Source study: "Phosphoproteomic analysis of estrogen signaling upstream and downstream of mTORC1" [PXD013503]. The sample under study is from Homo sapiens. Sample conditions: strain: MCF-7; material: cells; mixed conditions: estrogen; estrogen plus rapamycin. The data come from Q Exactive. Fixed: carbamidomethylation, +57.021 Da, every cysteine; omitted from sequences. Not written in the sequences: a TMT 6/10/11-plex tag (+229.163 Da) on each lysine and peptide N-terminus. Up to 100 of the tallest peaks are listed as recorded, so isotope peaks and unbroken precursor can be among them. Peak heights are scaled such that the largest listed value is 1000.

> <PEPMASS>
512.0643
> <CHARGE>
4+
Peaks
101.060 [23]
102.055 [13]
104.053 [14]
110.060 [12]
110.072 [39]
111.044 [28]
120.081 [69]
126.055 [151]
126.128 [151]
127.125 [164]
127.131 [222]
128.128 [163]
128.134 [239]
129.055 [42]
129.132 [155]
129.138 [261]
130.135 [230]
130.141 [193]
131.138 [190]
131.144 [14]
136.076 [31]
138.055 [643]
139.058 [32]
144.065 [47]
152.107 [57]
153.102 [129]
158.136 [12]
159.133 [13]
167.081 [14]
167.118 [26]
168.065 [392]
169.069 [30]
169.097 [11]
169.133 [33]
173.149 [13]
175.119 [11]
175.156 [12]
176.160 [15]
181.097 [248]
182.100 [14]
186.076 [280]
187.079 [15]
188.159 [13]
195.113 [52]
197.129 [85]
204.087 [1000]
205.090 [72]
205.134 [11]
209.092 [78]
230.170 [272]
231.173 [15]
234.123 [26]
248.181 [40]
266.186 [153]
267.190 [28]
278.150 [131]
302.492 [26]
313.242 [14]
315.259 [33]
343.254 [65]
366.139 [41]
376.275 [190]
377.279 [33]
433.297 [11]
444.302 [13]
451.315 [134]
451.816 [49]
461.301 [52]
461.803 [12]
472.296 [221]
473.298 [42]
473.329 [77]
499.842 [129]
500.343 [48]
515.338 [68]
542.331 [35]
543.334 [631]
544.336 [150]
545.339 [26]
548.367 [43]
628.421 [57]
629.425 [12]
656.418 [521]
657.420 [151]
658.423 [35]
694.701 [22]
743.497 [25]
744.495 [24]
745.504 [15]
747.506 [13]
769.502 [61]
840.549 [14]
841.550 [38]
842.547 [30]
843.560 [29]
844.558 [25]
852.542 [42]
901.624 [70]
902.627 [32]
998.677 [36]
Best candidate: LEAIIT[Phospho]PPPAKK, 0.99
Modified residues: phosphorylation on T6
Theoretical neutral mass: 2044.2306 Da
Error: -1.2 ppm
Matched intensity: 53%
Bond coverage: 9 of 11
Organism: Homo sapiens
Order taken from the database: P9-K11
Matched peaks: 102.055 immonium E, 126.128 tag reporter, 127.125 tag reporter, 127.131 tag reporter, 128.128 tag reporter, 128.134 tag reporter, 129.132 tag reporter, 129.138 tag reporter, 130.135 tag reporter, 130.141 tag reporter, 131.138 tag reporter, 131.144 tag reporter, 230.170 intact tag, 231.173 intact tag 13C, 315.259 a1, 343.254 b1, 376.275 y1, 377.279 y1 13C, 444.302 a2, 451.315 y4²⁺, 451.816 y4²⁺ 13C, 472.296 b2, 473.298 b2 13C, 499.842 y5²⁺, 500.343 y5²⁺ 13C, 515.338 a3, 543.334 b3, 544.336 b3 13C, 545.339 b3 13C2, 548.367 y6²⁺, 628.421 a4, 629.425 a4 13C, 656.418 b4, 657.420 b4 13C, 658.423 b4 13C2, 769.502 b5, 852.542 b6-H3PO4, 901.624 y4, 902.627 y4 13C, 998.677 y5